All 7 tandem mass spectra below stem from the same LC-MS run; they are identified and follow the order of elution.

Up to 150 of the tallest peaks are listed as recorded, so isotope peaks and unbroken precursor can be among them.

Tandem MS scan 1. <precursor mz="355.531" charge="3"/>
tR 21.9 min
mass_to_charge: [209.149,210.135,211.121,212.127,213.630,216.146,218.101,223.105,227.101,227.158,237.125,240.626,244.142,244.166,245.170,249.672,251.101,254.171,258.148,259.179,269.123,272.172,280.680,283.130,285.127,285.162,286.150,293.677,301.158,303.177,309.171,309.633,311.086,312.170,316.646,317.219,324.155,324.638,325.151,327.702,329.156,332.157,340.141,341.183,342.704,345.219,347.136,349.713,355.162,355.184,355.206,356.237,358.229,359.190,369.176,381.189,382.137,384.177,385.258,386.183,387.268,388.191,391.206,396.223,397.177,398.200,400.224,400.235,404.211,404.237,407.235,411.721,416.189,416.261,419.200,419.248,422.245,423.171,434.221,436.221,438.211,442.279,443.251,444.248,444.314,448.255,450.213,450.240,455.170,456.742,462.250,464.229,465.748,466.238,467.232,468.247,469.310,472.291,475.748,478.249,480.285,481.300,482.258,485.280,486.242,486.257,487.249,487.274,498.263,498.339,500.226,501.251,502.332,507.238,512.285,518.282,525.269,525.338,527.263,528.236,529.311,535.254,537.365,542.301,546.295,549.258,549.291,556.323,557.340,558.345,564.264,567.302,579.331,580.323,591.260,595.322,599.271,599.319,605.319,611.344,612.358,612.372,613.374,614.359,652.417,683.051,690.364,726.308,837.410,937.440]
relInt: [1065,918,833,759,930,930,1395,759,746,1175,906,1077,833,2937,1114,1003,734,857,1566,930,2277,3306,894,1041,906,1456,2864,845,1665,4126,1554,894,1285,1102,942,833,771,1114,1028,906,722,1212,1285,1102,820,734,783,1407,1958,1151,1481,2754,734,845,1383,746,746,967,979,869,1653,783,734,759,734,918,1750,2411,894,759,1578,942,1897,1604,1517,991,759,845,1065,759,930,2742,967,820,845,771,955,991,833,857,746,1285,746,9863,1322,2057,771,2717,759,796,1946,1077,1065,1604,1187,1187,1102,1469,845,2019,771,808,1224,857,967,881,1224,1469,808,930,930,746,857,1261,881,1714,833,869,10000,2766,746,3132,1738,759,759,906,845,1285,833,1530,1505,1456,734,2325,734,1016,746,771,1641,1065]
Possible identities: {"VKEELYQR": "90%"}
Theoretical neutral mass: 1063.5662 Da | Matched intensity: 13% | Cleavages seen: 4 of 7 | Measured neutral mass: 1063.571 Da
Assignments: 286.150 = y2-NH3, 303.177 = y2, 419.200 = y6^2+, 466.238 = y3, 468.247 = b4-H2O, 486.257 = b4, 579.331 = y4, 690.364 = y5-H2O, 837.410 = y6

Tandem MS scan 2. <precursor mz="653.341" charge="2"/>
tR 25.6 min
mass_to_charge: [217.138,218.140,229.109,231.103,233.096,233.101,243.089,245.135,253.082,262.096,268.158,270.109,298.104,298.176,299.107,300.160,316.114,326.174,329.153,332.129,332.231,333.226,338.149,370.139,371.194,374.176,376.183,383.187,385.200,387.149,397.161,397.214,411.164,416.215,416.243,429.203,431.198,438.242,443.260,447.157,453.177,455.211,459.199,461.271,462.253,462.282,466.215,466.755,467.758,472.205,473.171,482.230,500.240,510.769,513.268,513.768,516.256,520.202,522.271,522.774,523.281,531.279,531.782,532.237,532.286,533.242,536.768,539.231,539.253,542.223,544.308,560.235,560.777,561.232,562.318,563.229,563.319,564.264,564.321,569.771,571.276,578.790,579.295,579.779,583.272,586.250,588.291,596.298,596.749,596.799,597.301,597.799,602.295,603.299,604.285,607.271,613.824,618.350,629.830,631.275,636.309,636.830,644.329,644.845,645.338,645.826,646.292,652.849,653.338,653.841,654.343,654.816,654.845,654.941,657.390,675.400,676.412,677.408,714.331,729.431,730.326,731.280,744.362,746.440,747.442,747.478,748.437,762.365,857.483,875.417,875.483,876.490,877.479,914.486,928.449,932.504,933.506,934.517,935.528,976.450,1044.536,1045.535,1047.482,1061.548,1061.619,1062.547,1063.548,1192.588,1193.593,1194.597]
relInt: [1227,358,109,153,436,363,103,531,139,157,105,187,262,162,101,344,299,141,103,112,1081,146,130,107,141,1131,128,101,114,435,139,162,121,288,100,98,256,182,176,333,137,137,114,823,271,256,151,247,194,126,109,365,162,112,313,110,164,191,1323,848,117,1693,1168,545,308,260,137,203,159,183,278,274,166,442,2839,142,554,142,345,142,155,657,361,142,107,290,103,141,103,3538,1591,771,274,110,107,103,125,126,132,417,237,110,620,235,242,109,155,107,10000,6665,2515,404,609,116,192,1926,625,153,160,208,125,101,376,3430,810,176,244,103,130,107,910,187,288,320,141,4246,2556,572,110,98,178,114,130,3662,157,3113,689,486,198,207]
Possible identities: {"LMEGEAITEGKK": "99%"}
Theoretical neutral mass: 1304.6646 Da | Matched intensity: 81% | Cleavages seen: 9 of 11 | Measured neutral mass: 1304.667 Da
Assignments: 217.138 = a2, 218.140 = a2 M+1, 245.135 = b2, 298.104 = EGE-H2O internal, 299.107 = EGE-H2O internal M+1, 316.114 = EGE internal, 332.231 = y3, 371.194 = GEAI internal, 374.176 = b3, 387.149 = EGEA internal, 416.215 = TEGK internal, 431.198 = b4, 438.242 = y8^2+, 443.260 = y4-H2O, 447.157 = MEGE internal, 461.271 = y4, 466.755 = y9^2+, 522.271 = y10-H2O^2+, 522.774 = y10-H2O^2+ M+1, 531.279 = y10^2+, 531.782 = y10^2+ M+1, 532.286 = y10^2+ M+2, 542.223 = b5-H2O, 544.308 = y5-H2O, 560.235 = b5, 562.318 = y5, 563.319 = y5 M+1, 564.321 = y5 M+2, 571.276 = b11-H2O^2+, 588.291 = y11-NH3^2+, 596.799 = y11^2+, 597.301 = y11^2+ M+1, 597.799 = y11^2+ M+2, 631.275 = b6, 644.329 = p-H2O^2+, 653.338 = p^2+, 653.841 = p^2+ M+1, 654.343 = p^2+ M+2, 654.845 = p^2+ M+3, 657.390 = y6-H2O, 675.400 = y6, 744.362 = b7, 746.440 = y7, 747.442 = y7 M+1, 857.483 = y8-H2O, 875.483 = y8, 876.490 = y8 M+1, 914.486 = y9-H2O, 932.504 = y9, 933.506 = y9 M+1, 934.517 = y9 M+2, 935.528 = y9 M+3, 1044.536 = y10-NH3, 1045.535 = y10-NH3 M+1, 1061.548 = y10, 1062.547 = y10 M+1, 1063.548 = y10 M+2, 1192.588 = y11, 1193.593 = y11 M+1, 1194.597 = y11 M+2

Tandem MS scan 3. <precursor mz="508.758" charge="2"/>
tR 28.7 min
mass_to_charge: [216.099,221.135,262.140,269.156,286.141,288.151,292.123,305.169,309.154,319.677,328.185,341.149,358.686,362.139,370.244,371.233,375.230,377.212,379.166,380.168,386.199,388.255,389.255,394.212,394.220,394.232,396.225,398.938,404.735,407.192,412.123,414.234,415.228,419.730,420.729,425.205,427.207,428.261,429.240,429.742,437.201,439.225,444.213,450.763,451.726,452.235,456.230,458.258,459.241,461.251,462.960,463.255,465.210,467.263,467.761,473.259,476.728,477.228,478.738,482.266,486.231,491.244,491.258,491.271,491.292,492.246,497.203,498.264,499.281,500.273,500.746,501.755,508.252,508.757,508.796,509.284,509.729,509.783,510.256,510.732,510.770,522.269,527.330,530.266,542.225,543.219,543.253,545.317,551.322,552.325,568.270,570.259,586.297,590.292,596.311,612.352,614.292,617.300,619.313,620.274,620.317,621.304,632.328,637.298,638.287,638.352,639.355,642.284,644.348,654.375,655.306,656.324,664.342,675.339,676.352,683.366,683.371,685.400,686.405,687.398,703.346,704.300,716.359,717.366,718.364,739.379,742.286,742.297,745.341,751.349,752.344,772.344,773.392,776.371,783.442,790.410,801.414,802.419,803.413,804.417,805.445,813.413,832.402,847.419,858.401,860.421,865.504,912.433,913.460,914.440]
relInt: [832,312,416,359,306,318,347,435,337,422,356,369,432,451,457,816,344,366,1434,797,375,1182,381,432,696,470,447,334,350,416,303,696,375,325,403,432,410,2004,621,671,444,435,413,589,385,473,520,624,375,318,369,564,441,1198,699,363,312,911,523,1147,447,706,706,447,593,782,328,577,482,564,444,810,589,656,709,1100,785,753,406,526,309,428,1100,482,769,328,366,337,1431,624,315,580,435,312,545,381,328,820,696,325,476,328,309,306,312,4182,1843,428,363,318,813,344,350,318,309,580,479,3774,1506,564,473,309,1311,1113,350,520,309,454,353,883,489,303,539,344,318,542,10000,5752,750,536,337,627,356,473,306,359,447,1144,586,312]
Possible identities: {"SQYSYQLK": "95%"}
Theoretical neutral mass: 1015.4975 Da | Matched intensity: 33% | Cleavages seen: 4 of 7 | Measured neutral mass: 1015.501 Da
Assignments: 216.099 = b2, 319.677 = y5^2+, 362.139 = b3-NH3, 370.244 = y3-H2O, 371.233 = y3-NH3, 379.166 = b3, 380.168 = b3 M+1, 388.255 = y3, 389.255 = y3 M+1, 456.230 = y7-H2O^2+, 492.246 = SYQL internal, 508.757 = p^2+, 542.225 = QYSY internal, 551.322 = y4, 552.325 = y4 M+1, 638.352 = y5, 639.355 = y5 M+1, 801.414 = y6, 802.419 = y6 M+1, 912.433 = y7-NH3

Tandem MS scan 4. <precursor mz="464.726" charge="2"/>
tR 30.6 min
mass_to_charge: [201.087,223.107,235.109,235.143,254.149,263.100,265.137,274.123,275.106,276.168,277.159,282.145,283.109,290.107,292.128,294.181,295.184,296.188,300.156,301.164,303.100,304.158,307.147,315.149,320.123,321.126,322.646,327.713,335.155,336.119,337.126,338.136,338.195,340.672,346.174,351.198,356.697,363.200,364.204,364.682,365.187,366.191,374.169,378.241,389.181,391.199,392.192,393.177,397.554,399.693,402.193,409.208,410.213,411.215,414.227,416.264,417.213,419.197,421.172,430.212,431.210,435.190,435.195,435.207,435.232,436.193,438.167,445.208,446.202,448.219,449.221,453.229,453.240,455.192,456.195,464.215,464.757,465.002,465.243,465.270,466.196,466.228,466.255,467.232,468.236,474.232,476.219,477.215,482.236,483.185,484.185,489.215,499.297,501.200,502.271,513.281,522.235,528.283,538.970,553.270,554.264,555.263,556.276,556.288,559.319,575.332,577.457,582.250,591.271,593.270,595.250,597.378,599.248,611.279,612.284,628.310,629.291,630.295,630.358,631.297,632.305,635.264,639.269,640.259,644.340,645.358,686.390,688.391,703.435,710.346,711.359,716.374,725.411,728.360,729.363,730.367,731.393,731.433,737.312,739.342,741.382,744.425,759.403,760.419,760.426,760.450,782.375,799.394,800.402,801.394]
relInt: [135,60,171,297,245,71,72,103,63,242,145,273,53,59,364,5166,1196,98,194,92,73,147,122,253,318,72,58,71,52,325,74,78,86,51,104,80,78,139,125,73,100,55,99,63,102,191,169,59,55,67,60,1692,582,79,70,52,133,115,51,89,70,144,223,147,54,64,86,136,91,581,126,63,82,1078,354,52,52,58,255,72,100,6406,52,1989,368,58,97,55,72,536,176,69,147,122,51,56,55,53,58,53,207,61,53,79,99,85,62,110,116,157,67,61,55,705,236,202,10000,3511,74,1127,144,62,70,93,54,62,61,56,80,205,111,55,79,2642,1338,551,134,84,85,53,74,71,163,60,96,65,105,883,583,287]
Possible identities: {"EAEAFSFK": "90%"}
Theoretical neutral mass: 927.4338 Da | Matched intensity: 25% | Cleavages seen: 4 of 7 | Species: Phocaeicola dorei | Measured neutral mass: 927.437 Da
Assignments: 201.087 = b2, 276.168 = y2-H2O, 277.159 = y2-NH3, 294.181 = y2, 295.184 = y2 M+1, 296.188 = y2 M+2, 363.200 = y3-H2O, 364.682 = y6^2+, 391.199 = y7-H2O^2+, 435.190 = EAFS internal, 528.283 = y4, 635.264 = b6, 710.346 = y6-H2O, 728.360 = y6, 729.363 = y6 M+1, 730.367 = y6 M+2, 782.375 = y7-NH3, 799.394 = y7, 800.402 = y7 M+1

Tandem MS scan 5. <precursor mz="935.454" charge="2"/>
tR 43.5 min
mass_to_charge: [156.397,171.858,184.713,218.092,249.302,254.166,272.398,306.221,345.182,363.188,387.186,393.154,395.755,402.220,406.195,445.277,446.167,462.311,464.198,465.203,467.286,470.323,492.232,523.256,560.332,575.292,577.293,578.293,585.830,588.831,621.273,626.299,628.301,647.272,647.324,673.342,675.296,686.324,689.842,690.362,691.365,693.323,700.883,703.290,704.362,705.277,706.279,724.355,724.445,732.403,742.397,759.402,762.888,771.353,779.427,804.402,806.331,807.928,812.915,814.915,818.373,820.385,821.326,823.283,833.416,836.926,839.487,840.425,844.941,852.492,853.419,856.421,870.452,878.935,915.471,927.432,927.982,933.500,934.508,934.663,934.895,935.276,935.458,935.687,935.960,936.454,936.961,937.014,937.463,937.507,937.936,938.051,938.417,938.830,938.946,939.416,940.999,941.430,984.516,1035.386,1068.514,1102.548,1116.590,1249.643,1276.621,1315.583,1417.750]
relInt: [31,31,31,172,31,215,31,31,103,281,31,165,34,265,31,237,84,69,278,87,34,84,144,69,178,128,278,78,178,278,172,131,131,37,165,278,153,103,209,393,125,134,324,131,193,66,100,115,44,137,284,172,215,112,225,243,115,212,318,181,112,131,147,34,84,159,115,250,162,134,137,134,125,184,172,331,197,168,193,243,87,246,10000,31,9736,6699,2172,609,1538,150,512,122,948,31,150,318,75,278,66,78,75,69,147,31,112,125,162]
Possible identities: {"NMFALLNKPGYEEESK": "99%"}
Theoretical neutral mass: 1868.8978 Da | Matched intensity: 72% | Cleavages seen: 10 of 15 | Species: Phocaeicola dorei | Measured neutral mass: 1868.893 Da
Assignments: 218.092 = a2, 345.182 = y3-H2O, 363.188 = y3, 393.154 = b3, 464.198 = b4, 465.203 = b4 M+1, 492.232 = y4, 621.273 = y5, 647.324 = y11^2+, 673.342 = b6-NH3, 689.842 = b12^2+, 690.362 = b6, 691.365 = b6 M+1, 705.277 = PGYEEE internal, 804.402 = b7, 812.915 = y14^2+, 915.471 = b8-NH3, 935.458 = p^2+, 935.960 = p^2+ M+1, 936.454 = p^2+ M+2, 936.961 = p^2+ M+3, 938.417 = y8, 939.416 = y8 M+1, 1249.643 = b11, 1276.621 = y11-NH3

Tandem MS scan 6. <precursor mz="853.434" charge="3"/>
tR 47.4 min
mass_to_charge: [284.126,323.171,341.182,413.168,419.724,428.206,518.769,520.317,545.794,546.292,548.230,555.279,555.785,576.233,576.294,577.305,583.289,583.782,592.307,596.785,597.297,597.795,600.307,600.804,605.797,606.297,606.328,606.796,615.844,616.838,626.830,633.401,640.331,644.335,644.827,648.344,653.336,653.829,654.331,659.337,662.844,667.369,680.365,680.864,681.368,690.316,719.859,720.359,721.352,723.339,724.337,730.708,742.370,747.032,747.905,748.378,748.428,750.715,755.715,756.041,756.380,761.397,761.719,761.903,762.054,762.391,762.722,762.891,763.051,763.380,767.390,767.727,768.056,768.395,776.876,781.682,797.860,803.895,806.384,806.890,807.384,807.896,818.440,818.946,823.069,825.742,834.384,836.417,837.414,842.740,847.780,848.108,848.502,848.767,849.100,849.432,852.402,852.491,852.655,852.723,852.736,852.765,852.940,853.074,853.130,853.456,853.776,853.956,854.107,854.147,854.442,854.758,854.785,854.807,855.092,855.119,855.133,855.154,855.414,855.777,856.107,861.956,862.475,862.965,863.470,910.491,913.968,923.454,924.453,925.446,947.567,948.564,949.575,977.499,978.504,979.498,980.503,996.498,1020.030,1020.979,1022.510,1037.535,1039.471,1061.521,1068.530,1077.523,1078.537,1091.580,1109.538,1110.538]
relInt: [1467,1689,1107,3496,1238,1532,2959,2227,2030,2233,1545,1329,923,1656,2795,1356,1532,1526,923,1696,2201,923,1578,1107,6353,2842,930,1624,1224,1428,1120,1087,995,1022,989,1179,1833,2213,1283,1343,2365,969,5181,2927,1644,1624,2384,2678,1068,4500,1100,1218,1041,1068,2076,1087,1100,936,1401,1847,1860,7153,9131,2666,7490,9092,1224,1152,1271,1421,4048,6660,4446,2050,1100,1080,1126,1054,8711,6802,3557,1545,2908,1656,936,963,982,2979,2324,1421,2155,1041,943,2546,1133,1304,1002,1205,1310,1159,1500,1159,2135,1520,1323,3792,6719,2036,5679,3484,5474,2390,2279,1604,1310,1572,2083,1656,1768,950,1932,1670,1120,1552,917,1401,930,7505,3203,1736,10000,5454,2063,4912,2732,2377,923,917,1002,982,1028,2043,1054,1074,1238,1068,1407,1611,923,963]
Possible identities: {"VAVQSLHVIPGEEYLSLM[Oxidation]NTDVK": "90%"}
Theoretical neutral mass: 2557.3098 Da | Matched intensity: 28% | Cleavages seen: 9 of 22 | Measured neutral mass: 2557.280 Da
Assignments: 284.126 = PGE internal, 413.168 = PGEE internal, 518.769 = y9^2+, 576.233 = PGEEY internal, 576.294 = y5, 600.307 = y10^2+, 600.804 = y10^2+ M+1, 615.844 = b12^2+, 659.337 = y6-CH4SO, 680.365 = b13^2+, 680.864 = b13^2+ M+1, 681.368 = b13^2+ M+2, 723.339 = y6, 724.337 = y6 M+1, 797.860 = y14-NH3^2+, 806.384 = y14^2+, 806.890 = y14^2+ M+1, 818.440 = b15^2+, 818.946 = b15^2+ M+1, 836.417 = y7, 837.414 = y7 M+1, 847.780 = p-NH3^3+, 848.108 = p-NH3^3+ M+1, 861.956 = b16^2+, 923.454 = y8, 924.453 = y8 M+1, 947.567 = b9, 948.564 = b9 M+1, 949.575 = b9 M+2, 1037.535 = y18^2+

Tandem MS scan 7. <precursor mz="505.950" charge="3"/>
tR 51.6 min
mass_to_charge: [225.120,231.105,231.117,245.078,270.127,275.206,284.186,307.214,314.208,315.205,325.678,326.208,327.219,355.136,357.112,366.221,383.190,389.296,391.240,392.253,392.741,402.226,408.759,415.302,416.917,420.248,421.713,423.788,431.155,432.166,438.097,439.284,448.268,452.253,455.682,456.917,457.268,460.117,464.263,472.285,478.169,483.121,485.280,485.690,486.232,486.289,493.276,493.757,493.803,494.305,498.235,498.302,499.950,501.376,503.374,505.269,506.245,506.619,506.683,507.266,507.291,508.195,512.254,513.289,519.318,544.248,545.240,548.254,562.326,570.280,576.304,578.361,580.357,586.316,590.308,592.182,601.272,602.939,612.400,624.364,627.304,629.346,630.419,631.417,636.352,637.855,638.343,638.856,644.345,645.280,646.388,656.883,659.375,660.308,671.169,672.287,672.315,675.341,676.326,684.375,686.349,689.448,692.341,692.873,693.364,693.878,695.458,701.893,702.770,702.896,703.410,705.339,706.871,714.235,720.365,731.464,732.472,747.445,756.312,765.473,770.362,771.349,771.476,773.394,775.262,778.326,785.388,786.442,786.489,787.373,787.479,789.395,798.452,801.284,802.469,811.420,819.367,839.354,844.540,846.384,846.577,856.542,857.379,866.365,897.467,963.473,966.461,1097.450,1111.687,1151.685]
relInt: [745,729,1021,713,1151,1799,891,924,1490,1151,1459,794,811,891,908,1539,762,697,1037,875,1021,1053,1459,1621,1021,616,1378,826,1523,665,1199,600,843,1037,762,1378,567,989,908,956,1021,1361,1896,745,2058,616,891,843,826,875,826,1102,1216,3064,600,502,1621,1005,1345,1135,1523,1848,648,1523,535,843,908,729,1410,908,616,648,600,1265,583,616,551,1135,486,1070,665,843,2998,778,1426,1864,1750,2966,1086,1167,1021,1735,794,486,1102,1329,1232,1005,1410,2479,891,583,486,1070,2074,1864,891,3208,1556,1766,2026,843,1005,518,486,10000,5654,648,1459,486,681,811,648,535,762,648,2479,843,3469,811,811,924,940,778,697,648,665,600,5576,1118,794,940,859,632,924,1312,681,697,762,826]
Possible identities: {"LQDEWLTELLKK": "99%"}
Theoretical neutral mass: 1514.8344 Da | Matched intensity: 26% | Cleavages seen: 7 of 11 | Species: Phocaeicola dorei | Measured neutral mass: 1514.828 Da
Assignments: 225.120 = b2-NH3, 275.206 = y2, 431.155 = DEW internal, 457.268 = LTEL internal, 499.950 = p-H2O^3+, 501.376 = y4, 612.400 = y5-H2O, 629.346 = y10-NH3^2+, 630.419 = y5, 637.855 = y10^2+, 672.287 = b5, 692.873 = y11-H2O^2+, 693.364 = y11-NH3^2+, 701.893 = y11^2+, 731.464 = y6, 732.472 = y6 M+1, 785.388 = b6, 844.540 = y7

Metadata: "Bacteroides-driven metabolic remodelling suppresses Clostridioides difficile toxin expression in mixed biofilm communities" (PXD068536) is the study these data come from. The origin of the sample is Phocaeicola dorei CL02T00C15. Sample details: strain: CL02T00C15; medium: SAB+ broth. The digest was prepared with trypsin. Instrument = timsTOF Pro.